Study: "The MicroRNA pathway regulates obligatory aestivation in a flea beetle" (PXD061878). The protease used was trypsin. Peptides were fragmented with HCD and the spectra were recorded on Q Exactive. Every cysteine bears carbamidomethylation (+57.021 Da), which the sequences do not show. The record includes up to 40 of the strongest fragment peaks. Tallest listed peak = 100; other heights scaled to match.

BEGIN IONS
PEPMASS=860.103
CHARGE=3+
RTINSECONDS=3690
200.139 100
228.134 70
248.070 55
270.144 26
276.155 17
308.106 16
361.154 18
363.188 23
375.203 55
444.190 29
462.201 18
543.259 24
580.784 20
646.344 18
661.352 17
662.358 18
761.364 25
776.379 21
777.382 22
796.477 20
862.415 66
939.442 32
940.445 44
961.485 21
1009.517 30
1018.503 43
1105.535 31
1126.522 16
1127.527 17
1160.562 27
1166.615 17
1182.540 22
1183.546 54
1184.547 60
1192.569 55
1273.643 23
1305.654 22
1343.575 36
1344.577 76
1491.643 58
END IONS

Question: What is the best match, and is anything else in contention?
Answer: SCLTVAEVGKDILSSGVTDEQIEK [0.99]

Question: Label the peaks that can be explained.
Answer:
y7	862.42
b2	248.07
y11	1192.57
y9	1018.50
y10	1105.54
y19^2	1009.52
b4-H2O	444.19
b11	1160.56
b5-H2O	543.26
b12	1273.64
y12	1305.65
y8	961.49
b11^2	580.78
b3	361.15
b4	462.20
y5	646.34
y2	276.16
Likely interfering peptide: NLFCGWYDANLSEK (2+), giving b2 228.13, y3 363.19, b3 375.20, y6 661.35, y7 776.38, y8 939.44, y10 1182.54